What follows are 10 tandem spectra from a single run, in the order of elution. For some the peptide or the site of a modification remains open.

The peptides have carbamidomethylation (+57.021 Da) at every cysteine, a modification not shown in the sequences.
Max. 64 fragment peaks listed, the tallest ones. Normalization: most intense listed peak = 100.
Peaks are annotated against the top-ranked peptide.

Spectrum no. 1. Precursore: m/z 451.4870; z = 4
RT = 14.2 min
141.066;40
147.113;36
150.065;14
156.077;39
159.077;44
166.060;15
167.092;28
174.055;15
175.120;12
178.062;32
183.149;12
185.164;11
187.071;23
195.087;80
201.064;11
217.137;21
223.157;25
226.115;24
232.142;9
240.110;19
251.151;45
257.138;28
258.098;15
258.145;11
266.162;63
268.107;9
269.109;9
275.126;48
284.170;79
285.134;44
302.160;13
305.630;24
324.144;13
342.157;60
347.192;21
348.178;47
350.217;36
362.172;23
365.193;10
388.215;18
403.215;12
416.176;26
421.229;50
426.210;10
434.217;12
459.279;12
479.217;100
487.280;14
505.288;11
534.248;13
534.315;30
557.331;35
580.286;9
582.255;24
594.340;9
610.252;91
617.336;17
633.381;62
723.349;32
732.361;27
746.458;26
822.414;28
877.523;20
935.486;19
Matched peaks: {"251.151": "b2", "732.361": "y6", "223.157": "a2", "617.336": "y5", "175.120": "y1", "434.217": "b5-H2O", "426.210": "y7-H2O++", "365.193": "b4", "232.142": "y2", "580.286": "b6"}
Leading candidate: HLGGSQQLLHN(deam)KQEGR
Estimated probability: 0.55
Not ruled out: HLGGSQQ(deam)LLHNKQEGR 0.10
The doubt is over which residue is modified.

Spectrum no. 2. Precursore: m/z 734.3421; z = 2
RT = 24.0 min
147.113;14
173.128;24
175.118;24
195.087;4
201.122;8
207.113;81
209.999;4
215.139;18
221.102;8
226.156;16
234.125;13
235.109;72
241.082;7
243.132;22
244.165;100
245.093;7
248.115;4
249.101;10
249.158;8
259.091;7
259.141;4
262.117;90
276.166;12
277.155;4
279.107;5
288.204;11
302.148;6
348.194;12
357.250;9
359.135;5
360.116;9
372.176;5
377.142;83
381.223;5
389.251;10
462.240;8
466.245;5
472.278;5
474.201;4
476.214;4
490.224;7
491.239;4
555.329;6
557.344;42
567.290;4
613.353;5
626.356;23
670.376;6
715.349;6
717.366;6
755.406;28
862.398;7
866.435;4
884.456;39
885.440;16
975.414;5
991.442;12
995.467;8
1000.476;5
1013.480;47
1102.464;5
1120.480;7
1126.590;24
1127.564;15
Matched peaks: none
Leading candidate: no peptide assigned

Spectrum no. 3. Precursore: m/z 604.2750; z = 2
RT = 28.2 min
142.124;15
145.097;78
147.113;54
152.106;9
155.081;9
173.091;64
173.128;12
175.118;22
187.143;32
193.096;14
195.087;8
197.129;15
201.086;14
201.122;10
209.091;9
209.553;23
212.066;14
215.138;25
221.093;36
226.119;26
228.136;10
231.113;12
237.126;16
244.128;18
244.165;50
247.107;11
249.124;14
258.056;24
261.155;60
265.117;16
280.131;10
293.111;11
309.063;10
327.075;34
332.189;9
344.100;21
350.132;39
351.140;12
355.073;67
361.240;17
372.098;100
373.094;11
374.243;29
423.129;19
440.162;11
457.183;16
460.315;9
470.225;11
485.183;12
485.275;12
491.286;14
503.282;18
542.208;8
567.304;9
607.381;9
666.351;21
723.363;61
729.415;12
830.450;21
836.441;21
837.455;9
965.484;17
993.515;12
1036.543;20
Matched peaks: {"372.098": "b3", "355.073": "b3-NH3", "723.363": "y6", "261.155": "y2", "147.113": "y1", "374.243": "y3", "258.056": "b2", "344.100": "a3", "666.351": "y5", "836.441": "y7", "503.282": "y4", "244.128": "y2-NH3", "485.275": "y4-H2O", "485.183": "b4", "542.208": "b5"}
Leading candidate: CN(-nh3)NLGYEINK
Estimated probability: 0.45
Not ruled out: CNN(-nh3)LGYEINK 0.25
The doubt is over which residue is modified.

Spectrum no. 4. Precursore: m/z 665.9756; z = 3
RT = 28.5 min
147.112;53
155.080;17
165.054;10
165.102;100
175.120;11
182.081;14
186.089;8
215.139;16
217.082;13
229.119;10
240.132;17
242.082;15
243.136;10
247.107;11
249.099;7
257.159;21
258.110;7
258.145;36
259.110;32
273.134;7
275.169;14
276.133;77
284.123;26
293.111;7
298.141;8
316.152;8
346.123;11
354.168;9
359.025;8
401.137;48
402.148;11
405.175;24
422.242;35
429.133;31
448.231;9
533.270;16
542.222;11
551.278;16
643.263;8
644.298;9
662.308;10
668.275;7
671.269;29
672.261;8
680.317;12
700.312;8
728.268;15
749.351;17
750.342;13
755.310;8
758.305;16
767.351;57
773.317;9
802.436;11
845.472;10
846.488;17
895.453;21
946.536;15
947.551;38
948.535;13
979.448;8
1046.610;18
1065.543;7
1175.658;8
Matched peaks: {"276.133": "b2", "767.351": "y6", "147.112": "y1", "401.137": "a3", "258.145": "y2-NH3", "422.242": "y3", "259.110": "b2-NH3", "429.133": "b3", "671.269": "b5", "405.175": "internal EFQ", "895.453": "y7", "257.159": "y2-H2O", "749.351": "y6-H2O", "215.139": "internal TL", "758.305": "b6", "551.278": "y4", "533.270": "y4-H2O", "275.169": "y2", "217.082": "internal ES", "750.342": "y6-NH3", "680.317": "y5", "346.123": "internal ESE", "542.222": "b4", "662.308": "y5-H2O", "448.231": "y7++", "643.263": "a5"}
Leading candidate: FQELESETLKSEEFQK with an aluminium ion in place of three protons (+23.958 Da) (unlocalised)
Estimated probability: 0.90
Not ruled out: -

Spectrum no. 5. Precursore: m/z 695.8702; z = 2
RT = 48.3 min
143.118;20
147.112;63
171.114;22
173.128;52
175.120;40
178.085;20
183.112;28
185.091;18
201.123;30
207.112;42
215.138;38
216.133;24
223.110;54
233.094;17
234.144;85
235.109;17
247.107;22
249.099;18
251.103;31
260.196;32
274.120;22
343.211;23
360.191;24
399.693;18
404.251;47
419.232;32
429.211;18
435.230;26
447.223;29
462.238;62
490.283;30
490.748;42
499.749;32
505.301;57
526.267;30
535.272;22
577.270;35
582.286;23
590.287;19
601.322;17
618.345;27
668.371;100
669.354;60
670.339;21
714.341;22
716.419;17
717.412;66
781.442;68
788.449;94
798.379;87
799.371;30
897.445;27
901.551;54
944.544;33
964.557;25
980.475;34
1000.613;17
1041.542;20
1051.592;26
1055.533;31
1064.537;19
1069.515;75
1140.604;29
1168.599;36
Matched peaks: {"668.371": "y6", "234.144": "y2", "781.442": "y7", "147.112": "y1", "505.301": "y5", "223.110": "a2", "404.251": "y4", "419.232": "a4", "251.103": "b2", "447.223": "b4", "360.191": "internal LT(-h2o)Y", "216.133": "y2-H2O", "429.211": "b4-H2O", "233.094": "b2-H2O"}
Leading candidate: YSLT(-h2o)YIYTGLSK
Estimated probability: 0.85
Not ruled out: -
Elemental formula: C67H99N13O19 | Intensity explained: 28% | Residues whose order the peaks leave open: Y1-S2, L3-T4, G9-L10

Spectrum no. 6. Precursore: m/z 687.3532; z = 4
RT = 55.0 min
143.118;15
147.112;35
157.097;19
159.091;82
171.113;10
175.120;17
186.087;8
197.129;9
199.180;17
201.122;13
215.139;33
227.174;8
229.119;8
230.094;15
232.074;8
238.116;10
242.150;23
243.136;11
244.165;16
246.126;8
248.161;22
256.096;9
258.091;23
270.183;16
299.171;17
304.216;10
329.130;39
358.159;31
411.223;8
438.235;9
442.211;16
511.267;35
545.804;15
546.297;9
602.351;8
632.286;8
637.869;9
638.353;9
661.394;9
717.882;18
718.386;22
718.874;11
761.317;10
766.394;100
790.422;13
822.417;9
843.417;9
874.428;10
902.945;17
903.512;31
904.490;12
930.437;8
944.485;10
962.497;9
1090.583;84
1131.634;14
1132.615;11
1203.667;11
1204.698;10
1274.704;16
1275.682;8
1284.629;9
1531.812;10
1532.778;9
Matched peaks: {"766.394": "y13++", "1090.583": "y9", "159.091": "imm. W", "147.112": "y1", "511.267": "y13+++", "215.139": "internal IT", "242.150": "internal LQ", "258.091": "internal PC", "718.386": "y12++ M+1", "248.161": "y2", "157.097": "b2", "717.882": "y12++", "299.171": "internal LQG", "902.945": "y16++", "270.183": "b3", "442.211": "internal PCAL", "1274.704": "y11", "230.094": "internal PC-CO", "143.118": "internal GI-CO", "545.804": "y9++", "201.122": "internal SL", "1203.667": "y10", "171.113": "internal GI", "1531.812": "y13", "874.428": "y15++", "822.417": "y14-NH3++", "197.129": "internal IT-H2O", "438.235": "b5-NH3", "637.869": "y11++", "186.087": "internal QG", "232.074": "internal CA", "602.351": "y10++", "411.223": "y3"}
Leading candidate: GVLQGITSWGSEPCALPERPSLYTK
Estimated probability: 0.99
Not ruled out: -
Elemental formula: C122H192N32O38S | Intensity explained: 65% | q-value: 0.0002 | Residues whose order the peaks leave open: G1-V2, Q4-W9, S11-E12, P17-L22

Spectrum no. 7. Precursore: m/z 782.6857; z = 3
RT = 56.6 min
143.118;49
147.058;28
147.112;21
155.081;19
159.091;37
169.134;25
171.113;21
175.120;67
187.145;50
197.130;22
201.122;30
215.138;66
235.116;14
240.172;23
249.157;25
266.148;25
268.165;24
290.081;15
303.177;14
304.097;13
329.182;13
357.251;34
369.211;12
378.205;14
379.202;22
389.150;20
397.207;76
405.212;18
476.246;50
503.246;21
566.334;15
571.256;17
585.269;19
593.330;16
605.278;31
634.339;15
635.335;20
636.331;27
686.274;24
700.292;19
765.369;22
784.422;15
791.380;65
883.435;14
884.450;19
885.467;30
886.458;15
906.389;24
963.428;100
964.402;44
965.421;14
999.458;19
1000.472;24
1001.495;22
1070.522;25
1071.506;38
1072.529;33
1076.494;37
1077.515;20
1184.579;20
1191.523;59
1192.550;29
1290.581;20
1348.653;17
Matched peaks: {"963.428": "y8", "397.207": "internal PGIE", "175.120": "y1", "791.380": "y6", "1191.523": "y10", "476.246": "y4", "1076.494": "y9", "159.091": "imm. W", "605.278": "y5", "906.389": "y7", "268.165": "internal PGI", "1290.581": "y11", "700.292": "b6", "405.212": "y3", "571.256": "b5", "593.330": "internal PGIEPV", "304.097": "b2"}
Leading candidate: E(me)CPGIEPVCVDLGDWEATER
Estimated probability: 0.75
Not ruled out: ECPGIE(me)PVCVDLGDWEATER 0.10
The doubt is over which residue is modified.

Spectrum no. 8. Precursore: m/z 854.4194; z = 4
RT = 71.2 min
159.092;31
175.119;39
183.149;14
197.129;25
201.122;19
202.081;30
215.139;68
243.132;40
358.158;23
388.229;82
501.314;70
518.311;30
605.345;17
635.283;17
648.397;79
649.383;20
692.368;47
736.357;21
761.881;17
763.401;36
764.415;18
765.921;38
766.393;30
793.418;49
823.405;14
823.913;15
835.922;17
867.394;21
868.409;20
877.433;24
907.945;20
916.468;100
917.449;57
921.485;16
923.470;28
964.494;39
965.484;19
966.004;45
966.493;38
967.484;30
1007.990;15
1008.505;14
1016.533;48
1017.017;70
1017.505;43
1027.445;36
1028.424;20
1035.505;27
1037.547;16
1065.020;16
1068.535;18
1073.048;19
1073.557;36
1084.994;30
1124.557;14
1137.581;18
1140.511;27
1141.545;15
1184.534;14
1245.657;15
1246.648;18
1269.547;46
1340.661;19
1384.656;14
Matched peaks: {"916.468": "y16++", "388.229": "y4", "501.314": "y5", "215.139": "a2", "1016.533": "y18++", "1269.547": "b10", "966.004": "y17++", "1017.505": "y10-H2O", "243.132": "b2", "964.494": "y9", "175.119": "y1", "1027.445": "b8", "1073.557": "y19++ M+1", "763.401": "y7", "159.092": "imm. W", "202.081": "internal SN", "1084.994": "b17++", "1035.505": "y10", "1140.511": "b9", "358.158": "b3", "867.394": "b7", "736.357": "b6", "907.945": "y16-NH3++", "1073.048": "y19++", "201.122": "internal TV", "1137.581": "y20++", "635.283": "b10++", "823.913": "y15++ M+1", "1245.657": "y12", "1007.990": "y18-NH3++", "823.405": "y15++"}
Leading candidate: LEDLQHMCLELTVWDREPLASNDFLGGVR with an M+1 precursor
Estimated probability: 0.99
Not ruled out: -
Elemental formula: C149H233N41O47S2 | Intensity explained: 55% | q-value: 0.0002 | Residues whose order the peaks leave open: L1-E2, L4-H6, D15-E17, P18-L19, S21-N22, D23-F24, G26-V28

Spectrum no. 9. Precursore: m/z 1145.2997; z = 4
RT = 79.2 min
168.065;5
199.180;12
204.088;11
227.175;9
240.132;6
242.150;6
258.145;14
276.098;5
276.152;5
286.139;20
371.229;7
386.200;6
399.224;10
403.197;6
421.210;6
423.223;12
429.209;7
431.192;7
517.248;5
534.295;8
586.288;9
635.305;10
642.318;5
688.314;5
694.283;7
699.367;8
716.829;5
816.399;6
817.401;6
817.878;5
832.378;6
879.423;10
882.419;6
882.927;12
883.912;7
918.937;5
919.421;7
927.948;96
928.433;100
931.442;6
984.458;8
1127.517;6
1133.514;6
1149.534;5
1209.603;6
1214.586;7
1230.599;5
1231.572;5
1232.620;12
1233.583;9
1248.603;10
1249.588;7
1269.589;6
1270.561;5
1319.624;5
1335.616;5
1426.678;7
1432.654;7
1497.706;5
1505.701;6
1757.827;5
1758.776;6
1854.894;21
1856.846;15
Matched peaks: {"927.948": "y15++", "1854.894": "y15", "286.139": "internal N(deam)GL", "258.145": "y2-H2O", "423.223": "y3", "882.927": "b16++", "199.180": "a2", "399.224": "internal ALDV", "879.423": "y14++", "1248.603": "b11", "227.175": "b2", "586.288": "y4", "699.367": "y5", "919.421": "y15-NH3++", "1249.588": "b23++", "1426.678": "y11", "817.401": "b15++", "1505.701": "b14", "242.150": "internal LQ", "1497.706": "y12", "918.937": "y15-H2O++", "276.152": "y2", "1230.599": "b11-H2O", "1149.534": "b10", "1757.827": "y14", "1335.616": "b12"}
Leading candidate: LIM(ox)YSAHDTTVSGLQMALDVYN(deam)GLLPPYASCHLTELYFEK
Estimated probability: 0.60
Not ruled out: LIMYSAHDTTVSGLQM(ox)ALDVYN(deam)GLLPPYASCHLTELYFEK 0.20
The doubt is over which residue is modified.

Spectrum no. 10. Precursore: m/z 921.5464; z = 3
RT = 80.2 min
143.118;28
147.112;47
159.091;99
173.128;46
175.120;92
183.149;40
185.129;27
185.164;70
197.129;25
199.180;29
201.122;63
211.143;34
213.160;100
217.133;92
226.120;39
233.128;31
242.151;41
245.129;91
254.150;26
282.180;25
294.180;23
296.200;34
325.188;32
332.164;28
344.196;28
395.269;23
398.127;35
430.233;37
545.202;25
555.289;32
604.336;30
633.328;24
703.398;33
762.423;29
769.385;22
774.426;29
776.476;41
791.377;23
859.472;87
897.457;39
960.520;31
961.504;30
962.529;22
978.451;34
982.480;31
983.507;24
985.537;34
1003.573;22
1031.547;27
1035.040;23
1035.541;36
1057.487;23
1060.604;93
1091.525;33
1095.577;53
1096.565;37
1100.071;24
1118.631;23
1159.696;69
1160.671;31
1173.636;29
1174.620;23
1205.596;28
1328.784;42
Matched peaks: {"213.160": "b2", "1060.604": "y9", "175.120": "y1", "185.164": "a2", "1159.696": "y10", "776.476": "y6", "325.188": "internal PQV", "762.423": "y14-NH3++", "1118.631": "y20++", "395.269": "b4-H2O", "1003.573": "y8"}
Leading candidate: VLISLLDKPEIGPQVVGNLFLEVIR with an M+1 precursor
Estimated probability: 0.90
Not ruled out: -
Elemental formula: C129H217N31O35 | Intensity explained: 24% | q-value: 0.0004 | Residues whose order the peaks leave open: V1-L2, I3-L5, L6-V15, N18-L19, F20-I24

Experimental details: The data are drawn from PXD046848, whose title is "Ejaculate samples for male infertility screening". Organism of origin: Homo sapiens. Sample details: material: seminal plasma; clinical group: healthy normozoospermic fertile. The peptides result from digestion with trypsin. MS/MS acquired on Q Exactive HF.